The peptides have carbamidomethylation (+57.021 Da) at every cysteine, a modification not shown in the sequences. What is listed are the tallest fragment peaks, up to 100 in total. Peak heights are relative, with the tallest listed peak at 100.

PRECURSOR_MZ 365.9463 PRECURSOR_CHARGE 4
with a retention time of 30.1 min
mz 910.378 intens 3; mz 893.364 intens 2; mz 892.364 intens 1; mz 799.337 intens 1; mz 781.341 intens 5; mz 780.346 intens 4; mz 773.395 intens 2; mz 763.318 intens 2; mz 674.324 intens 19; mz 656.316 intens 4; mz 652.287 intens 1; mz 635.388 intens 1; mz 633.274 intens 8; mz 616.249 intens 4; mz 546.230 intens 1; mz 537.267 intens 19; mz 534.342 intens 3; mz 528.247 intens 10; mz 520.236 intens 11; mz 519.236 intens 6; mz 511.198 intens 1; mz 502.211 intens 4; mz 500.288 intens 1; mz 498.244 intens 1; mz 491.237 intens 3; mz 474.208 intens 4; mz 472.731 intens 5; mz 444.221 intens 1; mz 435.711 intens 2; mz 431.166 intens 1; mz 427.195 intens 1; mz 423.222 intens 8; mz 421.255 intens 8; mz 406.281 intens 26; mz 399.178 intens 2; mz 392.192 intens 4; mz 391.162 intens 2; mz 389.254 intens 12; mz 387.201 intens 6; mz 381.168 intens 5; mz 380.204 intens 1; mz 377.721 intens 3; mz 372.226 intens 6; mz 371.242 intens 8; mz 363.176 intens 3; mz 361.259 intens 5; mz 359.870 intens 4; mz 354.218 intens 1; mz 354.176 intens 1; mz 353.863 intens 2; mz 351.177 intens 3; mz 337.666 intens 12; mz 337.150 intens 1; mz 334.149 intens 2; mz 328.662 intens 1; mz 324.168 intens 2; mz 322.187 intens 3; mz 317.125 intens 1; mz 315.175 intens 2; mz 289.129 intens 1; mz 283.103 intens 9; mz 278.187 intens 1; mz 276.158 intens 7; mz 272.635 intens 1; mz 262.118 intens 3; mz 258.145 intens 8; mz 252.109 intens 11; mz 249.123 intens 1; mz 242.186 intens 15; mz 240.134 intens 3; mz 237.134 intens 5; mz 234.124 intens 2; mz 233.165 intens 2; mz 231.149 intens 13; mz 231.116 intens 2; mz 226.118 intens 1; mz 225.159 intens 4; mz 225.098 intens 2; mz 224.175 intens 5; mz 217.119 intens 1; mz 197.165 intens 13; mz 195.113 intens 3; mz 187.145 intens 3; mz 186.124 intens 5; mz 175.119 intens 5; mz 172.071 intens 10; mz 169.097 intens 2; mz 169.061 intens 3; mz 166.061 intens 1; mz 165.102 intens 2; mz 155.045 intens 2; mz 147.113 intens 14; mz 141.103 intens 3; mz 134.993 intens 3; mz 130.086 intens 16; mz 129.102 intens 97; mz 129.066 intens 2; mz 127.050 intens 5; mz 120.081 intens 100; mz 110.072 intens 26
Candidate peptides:
* KIFQGNVHNFEK, probability 99%
Calculated mass: 1459.7572 Da | Source protein: U5 small nuclear ribonucleoprotein 40 kDa protein (SNRNP40, Q96DI7) | Species: Homo sapiens
Ions assigned: 110.07 Imm-H; 120.08 Imm-F; 129.10 y1-H2O; 130.09 y1-NH3; 147.11 y1; 172.07 int(GN); 186.12 b3-H2O 2+; 224.18 b2-H2O; 225.16 b2-NH3; 234.12 int(NF-CO); 237.13 int(VH); 242.19 b2; 252.11 int(HN); 258.15 y2-H2O; 262.12 int(NF); 276.16 y2; 328.66 y5-H2O 2+; 337.67 y5 2+; 351.18 int(NVH); 361.26 a3; 371.24 b3-H2O; 372.23 b3-NH3; 387.20 y6 2+; 389.25 b3; 391.16 int(NFE); 399.18 int(HNF); 423.22 y3; 435.71 y7-NH3 2+; 444.22 y7 2+; 472.73 y8 2+; 498.24 int(VHNF); 500.29 b4-NH3; 520.24 y4-NH3; 528.25 y9-NH3 2+; 537.27 y4; 656.32 y5-H2O; 674.32 y5; 773.40 y6

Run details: The sample comes from Homo sapiens. Fragmentation | HCD.